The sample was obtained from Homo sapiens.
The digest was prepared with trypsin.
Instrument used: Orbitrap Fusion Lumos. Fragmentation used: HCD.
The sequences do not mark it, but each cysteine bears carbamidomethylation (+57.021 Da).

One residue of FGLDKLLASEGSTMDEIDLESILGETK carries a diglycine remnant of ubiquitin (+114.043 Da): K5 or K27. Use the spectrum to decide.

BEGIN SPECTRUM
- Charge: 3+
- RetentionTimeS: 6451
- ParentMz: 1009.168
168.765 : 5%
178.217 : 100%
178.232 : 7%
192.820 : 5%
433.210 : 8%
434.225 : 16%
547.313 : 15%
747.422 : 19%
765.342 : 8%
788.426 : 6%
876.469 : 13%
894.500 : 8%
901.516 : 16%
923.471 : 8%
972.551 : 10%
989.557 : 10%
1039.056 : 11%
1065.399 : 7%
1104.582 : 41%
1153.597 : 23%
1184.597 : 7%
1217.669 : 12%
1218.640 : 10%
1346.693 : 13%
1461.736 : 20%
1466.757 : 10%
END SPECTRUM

The modified residue is K5: FGLDK[+114.0429]LLASEGSTMDEIDLESILGETK. With the modification on K5 there is a fit to y7 at 747.422, y10 at 1104.582 and y13 at 1461.736; with it on K27 there is not.

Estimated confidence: confident
Fragment assignments:
ion	m/z
y10	1104.582
y13	1461.736
y7	747.422
y4	434.225
b7	901.516
y5	547.313
y8	876.469
y12	1346.693
y11	1217.669
y9	989.557
b8	972.551
b4	433.210
b6	788.426